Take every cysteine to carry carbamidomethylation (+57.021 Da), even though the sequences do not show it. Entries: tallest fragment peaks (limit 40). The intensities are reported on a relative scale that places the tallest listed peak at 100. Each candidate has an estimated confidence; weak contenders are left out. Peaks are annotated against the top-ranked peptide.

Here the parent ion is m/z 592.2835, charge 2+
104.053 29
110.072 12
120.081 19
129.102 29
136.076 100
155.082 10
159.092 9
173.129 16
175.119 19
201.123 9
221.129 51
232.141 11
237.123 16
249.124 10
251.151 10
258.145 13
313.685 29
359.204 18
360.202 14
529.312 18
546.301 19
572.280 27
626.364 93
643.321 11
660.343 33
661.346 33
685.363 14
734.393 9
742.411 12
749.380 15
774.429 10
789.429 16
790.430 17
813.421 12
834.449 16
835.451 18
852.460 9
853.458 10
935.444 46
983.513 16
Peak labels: 175.119 = y1, 749.380 = y6, 935.444 = y8, 249.124 = b2, 221.129 = a2, 104.053 = immonium M, 120.081 = immonium F
Interpretation: TFGEACLMVR, fairly high
Molecular formula: C50H82N14O15S2
Monoisotopic mass: 1182.5526 Da
Share of listed intensity explained: 22%
Protein: Small ribosomal subunit protein mS29 (Dap3, Q9ER88)
Location: 86-95
Neutral mass: 1182.552 Da
Likely also present: HIVLSGGSTMYPGLPSR, 3+, precursor 591.31. Ions: 251.151 = b2, 359.204 = y3, 529.312 = y5, 626.364 = y6, 789.429 = y7, 852.460 = b9

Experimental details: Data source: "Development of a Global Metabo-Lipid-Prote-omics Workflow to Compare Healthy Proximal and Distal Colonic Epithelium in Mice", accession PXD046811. The sample material stems from Mus musculus. Sample conditions: genotype: wild type; health: healthy. The proteins underwent trypsin digestion. Instrument = Q Exactive HF-X; fragmentation = HCD.